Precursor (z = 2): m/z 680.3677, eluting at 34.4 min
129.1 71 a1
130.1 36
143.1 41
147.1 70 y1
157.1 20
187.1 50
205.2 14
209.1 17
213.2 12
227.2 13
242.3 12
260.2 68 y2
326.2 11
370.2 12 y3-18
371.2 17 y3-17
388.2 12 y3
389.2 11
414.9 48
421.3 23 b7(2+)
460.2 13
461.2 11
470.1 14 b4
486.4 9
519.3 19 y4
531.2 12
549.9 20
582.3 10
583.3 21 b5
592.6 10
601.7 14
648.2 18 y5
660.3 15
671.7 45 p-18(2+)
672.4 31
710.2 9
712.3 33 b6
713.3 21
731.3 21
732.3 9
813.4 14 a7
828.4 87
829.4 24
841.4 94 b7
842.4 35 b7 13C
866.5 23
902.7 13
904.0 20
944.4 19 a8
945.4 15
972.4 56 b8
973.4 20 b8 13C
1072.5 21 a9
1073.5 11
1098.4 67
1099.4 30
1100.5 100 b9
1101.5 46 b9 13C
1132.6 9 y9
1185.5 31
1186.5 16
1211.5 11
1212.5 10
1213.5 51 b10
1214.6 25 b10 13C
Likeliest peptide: RALEIEEMQLK
Match confidence: confident, 99%
Also possible: none found
Mods: none; Formula: C58H102N16O19S; Theoretical neutral mass: 1358.7228 Da

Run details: Digestion enzyme: trypsin. The spectra come from Orbitrap Fusion, and fragmentation was by HCD. Fragment m/z values are accurate only to about 0.5.